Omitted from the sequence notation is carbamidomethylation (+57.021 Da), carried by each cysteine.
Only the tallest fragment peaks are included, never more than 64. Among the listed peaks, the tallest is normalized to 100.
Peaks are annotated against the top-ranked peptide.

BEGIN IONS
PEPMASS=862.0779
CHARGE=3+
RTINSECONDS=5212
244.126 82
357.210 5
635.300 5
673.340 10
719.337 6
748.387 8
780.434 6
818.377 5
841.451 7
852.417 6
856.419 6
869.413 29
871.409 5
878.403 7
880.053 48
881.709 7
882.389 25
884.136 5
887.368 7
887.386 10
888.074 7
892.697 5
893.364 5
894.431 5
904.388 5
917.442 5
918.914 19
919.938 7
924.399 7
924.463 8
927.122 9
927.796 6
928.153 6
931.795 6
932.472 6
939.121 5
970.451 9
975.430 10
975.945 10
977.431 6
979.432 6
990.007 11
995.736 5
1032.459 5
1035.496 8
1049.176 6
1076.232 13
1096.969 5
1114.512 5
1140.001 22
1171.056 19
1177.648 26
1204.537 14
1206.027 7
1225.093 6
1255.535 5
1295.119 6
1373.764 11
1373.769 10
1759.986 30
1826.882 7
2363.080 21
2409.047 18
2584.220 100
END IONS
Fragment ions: 244.13: y2 +PQ, 357.21: y3 +L, 635.30: y5 +DY, 748.39: y6 +I, 673.34: b6, 871.41: b8-H2O, 856.42: prec-NH3+++, 2584.22: prec
Suggested sequence: LTESEISEMESLSSEALIDYLPQ (60%)
Neutral mass: 2583.212 Da

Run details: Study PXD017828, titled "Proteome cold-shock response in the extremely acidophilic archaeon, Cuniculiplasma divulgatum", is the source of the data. The sample originates from Cuniculiplasma divulgatum. Sample conditions: strain: S5 (JCM 30642T); material: cells; medium: modified DSMZ medium 88. Cleavage enzyme: trypsin.